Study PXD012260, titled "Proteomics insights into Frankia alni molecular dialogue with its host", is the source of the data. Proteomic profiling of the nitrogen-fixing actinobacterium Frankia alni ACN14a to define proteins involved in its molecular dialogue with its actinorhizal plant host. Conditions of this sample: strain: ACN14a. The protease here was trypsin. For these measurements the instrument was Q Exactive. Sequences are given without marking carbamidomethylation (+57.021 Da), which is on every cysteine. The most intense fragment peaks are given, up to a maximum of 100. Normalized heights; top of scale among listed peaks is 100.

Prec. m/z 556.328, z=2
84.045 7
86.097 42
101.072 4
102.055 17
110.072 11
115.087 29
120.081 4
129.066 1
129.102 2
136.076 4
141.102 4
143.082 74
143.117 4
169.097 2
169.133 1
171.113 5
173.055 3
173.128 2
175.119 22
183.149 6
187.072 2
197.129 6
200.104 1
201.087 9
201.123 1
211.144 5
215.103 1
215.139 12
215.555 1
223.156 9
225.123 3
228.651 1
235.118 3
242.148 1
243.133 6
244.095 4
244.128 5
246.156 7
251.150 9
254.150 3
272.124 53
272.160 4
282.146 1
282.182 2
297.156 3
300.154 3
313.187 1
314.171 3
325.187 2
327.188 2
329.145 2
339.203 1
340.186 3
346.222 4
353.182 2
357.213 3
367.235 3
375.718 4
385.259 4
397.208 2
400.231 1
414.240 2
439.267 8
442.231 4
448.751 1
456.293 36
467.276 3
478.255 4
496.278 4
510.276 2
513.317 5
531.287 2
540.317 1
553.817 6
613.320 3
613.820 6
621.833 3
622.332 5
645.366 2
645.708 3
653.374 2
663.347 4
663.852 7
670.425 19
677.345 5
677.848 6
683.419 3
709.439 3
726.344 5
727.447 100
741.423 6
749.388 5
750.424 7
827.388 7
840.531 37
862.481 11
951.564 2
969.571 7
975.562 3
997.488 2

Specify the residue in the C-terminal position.
R = arginine.

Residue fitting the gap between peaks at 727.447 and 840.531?
That is a gap of 113.084, so it matches leucine or isoleucine (L/I) (residue mass 113.084).

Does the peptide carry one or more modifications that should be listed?
None.

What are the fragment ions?
| m/z | ion |
|---|---|
| 175.119 | y1 +R |
| 246.156 | y2 +A |
| 456.293 | y4 +PI |
| 670.425 | y6 +LT |
| 727.447 | y7 +G |
| 840.531 | y8 +L |
| 969.571 | y9 +E |
| 143.082 | b2 +AA |
| 272.124 | b3 +E |
| 442.231 | b5 +LG |
| 439.267 | y4-NH3 |
| 540.317 | y5-NH3 |
| 709.439 | y7-H2O |
| 951.564 | y9-H2O |
| 115.087 | a2 |
| 244.128 | a3 |
| 143.117 | int LG-CO |
| 171.113 | int LG |
| 183.149 | int PI-CO |
| 197.129 | int LT-H2O |
| 201.087 | int AE |
| 211.144 | int PI |
| 215.139 | int LT |
| 225.123 | int EL-H2O |
| 243.133 | int EL |
| 254.150 | int GLT-H2O |
| 272.160 | int GLT |
| 282.146 | int ELG-H2O |
| 282.182 | int PIA |
| 300.154 | int ELG |
| 314.171 | int AEL |
| 84.045 | imm E-H2O |
| 86.097 | imm L/I |
| 102.055 | imm E |

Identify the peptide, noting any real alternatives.
AAELGLTPIAR (0.99)

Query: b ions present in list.
b2, b3 and b5.